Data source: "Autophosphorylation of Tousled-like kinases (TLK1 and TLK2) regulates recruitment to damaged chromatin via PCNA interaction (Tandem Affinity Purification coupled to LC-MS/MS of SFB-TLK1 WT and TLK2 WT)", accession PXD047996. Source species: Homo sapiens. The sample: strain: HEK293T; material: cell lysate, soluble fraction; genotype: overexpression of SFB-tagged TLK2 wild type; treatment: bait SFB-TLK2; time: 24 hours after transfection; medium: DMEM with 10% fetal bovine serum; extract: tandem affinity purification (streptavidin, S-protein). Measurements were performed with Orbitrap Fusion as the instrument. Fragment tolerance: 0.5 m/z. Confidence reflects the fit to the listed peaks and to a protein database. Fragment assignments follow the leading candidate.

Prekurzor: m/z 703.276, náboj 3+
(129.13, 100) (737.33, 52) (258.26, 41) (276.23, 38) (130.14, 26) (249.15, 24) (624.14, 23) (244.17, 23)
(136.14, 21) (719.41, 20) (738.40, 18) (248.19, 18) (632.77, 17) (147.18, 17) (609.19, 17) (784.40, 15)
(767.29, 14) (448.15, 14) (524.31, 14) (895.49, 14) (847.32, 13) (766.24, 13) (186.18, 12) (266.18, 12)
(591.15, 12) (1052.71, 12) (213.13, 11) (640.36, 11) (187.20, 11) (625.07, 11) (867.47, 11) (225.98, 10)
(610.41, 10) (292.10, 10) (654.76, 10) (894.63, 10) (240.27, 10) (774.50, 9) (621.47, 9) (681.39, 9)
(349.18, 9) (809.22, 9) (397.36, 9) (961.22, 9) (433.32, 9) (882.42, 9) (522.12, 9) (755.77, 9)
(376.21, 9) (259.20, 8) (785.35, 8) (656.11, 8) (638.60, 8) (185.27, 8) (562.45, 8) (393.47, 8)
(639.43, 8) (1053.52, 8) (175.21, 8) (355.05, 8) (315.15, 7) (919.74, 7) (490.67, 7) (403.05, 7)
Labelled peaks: nothing assigned
First choice: no reliable match
Precursor neutral mass: 2106.806 Da